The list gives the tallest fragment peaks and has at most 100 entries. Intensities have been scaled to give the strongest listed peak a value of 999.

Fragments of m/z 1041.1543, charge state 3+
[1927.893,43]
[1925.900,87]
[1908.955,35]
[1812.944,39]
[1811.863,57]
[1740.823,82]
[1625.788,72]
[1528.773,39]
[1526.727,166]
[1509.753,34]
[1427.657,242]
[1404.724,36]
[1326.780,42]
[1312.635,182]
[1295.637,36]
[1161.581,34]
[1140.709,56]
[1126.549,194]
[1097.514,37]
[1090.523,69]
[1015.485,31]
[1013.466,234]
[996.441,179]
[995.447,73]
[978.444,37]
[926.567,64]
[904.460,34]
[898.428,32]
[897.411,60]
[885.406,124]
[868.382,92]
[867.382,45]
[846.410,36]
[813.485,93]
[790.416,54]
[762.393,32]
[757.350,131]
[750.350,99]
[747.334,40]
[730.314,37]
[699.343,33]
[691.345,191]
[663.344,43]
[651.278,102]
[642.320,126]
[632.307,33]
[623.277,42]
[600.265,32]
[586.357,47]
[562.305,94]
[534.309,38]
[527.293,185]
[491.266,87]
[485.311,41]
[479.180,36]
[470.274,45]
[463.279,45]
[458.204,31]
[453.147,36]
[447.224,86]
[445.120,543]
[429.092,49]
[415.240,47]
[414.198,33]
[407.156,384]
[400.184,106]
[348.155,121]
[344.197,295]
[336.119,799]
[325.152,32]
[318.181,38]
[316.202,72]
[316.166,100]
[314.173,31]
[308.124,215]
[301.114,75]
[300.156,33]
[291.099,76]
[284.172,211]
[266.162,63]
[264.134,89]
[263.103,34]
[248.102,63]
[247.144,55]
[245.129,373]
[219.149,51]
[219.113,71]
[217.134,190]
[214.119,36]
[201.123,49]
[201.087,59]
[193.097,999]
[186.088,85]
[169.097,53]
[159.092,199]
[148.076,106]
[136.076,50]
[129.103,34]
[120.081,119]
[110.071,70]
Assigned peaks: 284.172 y2 +HK, 470.274 y4 +SV, 527.293 y5 +G, 642.320 y6 +D, 757.350 y7 +D, 885.406 y8 +Q, 1013.466 y9 +Q, 1126.549 y10 +I, 1312.635 y11 +W, 1427.657 y12 +D, 1526.727 y13 +V, 1625.788 y14 +V, 1740.823 y15 +D, 1811.863 y16 +A, 1925.900 y17 +N, 336.119 b2 +(+57.02)-YD, 407.156 b3 +A, 651.278 b5 +PF, 750.350 b6 +V, 897.411 b7 +F, 129.103 y1-H2O, 266.162 y2-H2O, 868.382 y8-NH3, 995.447 y9-H2O, 996.441 y9-NH3, 193.097 a1, 308.124 a2, 169.097 internal-AP, 186.088 internal-NA, 201.087 internal-AE, 214.119 internal-VN, 217.134 internal-PF-CO, 219.113 internal-FA, 219.149 internal-FV-CO, 245.129 internal-PF, 247.144 internal-FV, 300.156 internal-AEV, 301.114 internal-NAD, 314.173 internal-DVV, 316.166 internal-APF, 318.181 internal-VFA, 344.197 internal-PFV, 348.155 internal-FAE, 400.184 internal-VNAD, 414.198 internal-AEVN, 447.224 internal-VFAE, 491.266 internal-PFVF, 562.305 internal-PFVFA, 691.345 internal-PFVFAE, 110.071 H immonium, 120.081 F immonium, 136.076 Y immonium, 159.092 W immonium
Call: (+57.02)-YDAPFVFAEVNADVVDWIQQDDGSVHK (75%)
Neutral mass: 3120.441 Da

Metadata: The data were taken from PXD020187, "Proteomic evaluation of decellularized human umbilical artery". The sample was prepared from Homo sapiens. The peptides come from proteins digested with trypsin. Setup: LTQ, HCD.